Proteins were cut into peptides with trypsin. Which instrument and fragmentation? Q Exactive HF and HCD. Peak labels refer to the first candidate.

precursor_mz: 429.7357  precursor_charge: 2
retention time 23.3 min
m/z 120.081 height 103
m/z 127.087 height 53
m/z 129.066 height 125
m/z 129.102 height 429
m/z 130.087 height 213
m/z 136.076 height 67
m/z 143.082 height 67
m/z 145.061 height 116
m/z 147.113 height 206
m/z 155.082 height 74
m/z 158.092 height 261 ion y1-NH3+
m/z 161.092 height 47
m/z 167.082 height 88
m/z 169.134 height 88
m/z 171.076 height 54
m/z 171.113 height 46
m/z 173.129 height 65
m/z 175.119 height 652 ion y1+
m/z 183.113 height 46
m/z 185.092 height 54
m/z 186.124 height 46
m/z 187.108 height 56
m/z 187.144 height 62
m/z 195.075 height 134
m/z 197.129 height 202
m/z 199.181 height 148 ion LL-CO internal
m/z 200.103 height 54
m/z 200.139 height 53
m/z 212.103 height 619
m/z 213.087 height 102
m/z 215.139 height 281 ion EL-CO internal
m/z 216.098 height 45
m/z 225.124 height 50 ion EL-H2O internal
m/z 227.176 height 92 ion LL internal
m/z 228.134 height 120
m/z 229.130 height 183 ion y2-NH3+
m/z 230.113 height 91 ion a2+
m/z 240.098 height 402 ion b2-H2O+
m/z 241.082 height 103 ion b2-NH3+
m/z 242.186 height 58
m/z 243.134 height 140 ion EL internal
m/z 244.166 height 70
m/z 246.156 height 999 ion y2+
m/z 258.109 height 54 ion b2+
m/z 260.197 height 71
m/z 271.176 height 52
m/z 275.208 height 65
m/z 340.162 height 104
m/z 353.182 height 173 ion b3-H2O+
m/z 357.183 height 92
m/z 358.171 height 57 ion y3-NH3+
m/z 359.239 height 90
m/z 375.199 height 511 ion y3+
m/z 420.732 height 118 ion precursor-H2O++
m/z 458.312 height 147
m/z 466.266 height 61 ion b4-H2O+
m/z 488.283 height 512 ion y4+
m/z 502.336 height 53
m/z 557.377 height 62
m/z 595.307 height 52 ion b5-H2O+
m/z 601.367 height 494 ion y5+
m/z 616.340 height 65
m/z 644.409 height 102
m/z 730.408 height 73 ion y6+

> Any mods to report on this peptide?
None to report.

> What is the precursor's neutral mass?
857.457 Da, where the mass equals 2 times (m/z − 1.00728).

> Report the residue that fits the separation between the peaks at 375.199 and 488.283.
Delta = 113.084; match: leucine or isoleucine (L/I) (residue mass 113.084).

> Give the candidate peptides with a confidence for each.
1. QELLEAR (99%)